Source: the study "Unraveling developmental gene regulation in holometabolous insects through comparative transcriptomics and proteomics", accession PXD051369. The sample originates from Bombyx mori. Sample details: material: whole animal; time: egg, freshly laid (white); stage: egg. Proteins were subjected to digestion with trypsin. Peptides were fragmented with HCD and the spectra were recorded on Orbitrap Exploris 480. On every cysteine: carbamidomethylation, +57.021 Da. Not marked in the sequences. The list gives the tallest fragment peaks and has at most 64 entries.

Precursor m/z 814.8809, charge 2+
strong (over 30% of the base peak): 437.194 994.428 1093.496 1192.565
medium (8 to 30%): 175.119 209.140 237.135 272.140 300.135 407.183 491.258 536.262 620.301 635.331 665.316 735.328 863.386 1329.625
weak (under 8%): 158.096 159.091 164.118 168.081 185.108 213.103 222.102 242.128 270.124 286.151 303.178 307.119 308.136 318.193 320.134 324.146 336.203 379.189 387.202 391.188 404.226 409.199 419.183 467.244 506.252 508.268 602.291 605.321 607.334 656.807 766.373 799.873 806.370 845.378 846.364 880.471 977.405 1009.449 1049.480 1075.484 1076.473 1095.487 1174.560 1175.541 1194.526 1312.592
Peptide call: [+26.0157]-SWHVVMQDESTQR
ID confidence: 0.85
Mods: an acetaldehyde adduct on the N-terminus | Calculated monoisotopic mass: 1627.7413 Da | Explained intensity: 91% | Bond coverage: 11 of 12 | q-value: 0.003 | Stretches of unproven order: S1-W2
Explained peaks: 159.091 (imm(W)); 175.119 (y1); 209.140 (internal-HV-CO); 237.135 (internal-HV); 272.140 (a2); 286.151 (y2-NH3); 300.135 (b2); 303.178 (y2); 324.146 (internal-WH); 336.203 (internal-HVV); 387.202 (y3-NH3); 404.226 (y3); 409.199 (a3); 419.183 (b3-H2O); 437.194 (b3); 467.244 (internal-HVVM); 491.258 (y4); 508.268 (a4); 536.262 (b4); 602.291 (y5-H2O); 607.334 (a5); 620.301 (y5); 635.331 (b5); 656.807 (y11-NH3++); 665.316 (y11++); 735.328 (y6); 766.373 (b6); 806.370 (parent-NH3++); 845.378 (y7-H2O); 846.364 (y7-NH3); 863.386 (y7); 977.405 (y8-NH3); 994.428 (y8); 1009.449 (b8); 1075.484 (y9-H2O); 1076.473 (y9-NH3); 1093.496 (y9); 1174.560 (y10-H2O); 1175.541 (y10-NH3); 1192.565 (y10); 1312.592 (y11-NH3); 1329.625 (y11)